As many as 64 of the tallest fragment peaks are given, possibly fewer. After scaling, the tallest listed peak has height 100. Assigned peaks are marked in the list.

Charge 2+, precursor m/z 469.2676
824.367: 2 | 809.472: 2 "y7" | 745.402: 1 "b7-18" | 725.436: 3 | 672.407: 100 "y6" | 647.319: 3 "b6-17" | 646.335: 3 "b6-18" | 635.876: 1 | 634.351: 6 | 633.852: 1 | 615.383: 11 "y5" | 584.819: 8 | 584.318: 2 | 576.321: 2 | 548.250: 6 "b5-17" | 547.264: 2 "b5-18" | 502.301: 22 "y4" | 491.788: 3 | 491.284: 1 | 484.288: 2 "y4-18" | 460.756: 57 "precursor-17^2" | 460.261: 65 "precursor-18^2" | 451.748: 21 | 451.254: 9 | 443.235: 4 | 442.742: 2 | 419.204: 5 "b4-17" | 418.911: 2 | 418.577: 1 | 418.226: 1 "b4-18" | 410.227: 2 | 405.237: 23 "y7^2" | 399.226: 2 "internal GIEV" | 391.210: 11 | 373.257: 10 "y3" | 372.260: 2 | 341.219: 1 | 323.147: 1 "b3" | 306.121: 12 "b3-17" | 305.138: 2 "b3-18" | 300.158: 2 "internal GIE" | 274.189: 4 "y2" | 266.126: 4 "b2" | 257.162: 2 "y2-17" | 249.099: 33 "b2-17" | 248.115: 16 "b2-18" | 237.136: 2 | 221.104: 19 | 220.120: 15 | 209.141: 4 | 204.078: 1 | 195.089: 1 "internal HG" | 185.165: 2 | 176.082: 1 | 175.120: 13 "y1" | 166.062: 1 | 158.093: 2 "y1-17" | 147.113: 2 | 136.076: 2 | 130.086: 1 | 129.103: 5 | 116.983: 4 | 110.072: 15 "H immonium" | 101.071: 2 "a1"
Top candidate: QHGIEVVR
Conf.: very strong
Other candidates: -
PTMs: none
Formula: C40H68N14O12
Precursor error: +7.0 ppm
Cleavages seen: 7 of 7
Protein match: MTH1175-like domain family protein (DVU_0241, Q72FH2)
Protein positions: 79-86
Precursor neutral mass: 936.521 Da

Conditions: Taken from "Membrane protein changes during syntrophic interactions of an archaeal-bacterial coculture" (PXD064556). The study covers Nitratidesulfovibrio vulgaris str. Hildenborough and Methanococcus maripaludis S2. Conditions of this sample: material: whole cells; medium: CCMA medium, anaerobic, 37 °C; time: stationary phase. Protein digestion was performed with trypsin. The instrument was Orbitrap Exploris 480, and the fragmentation method was HCD.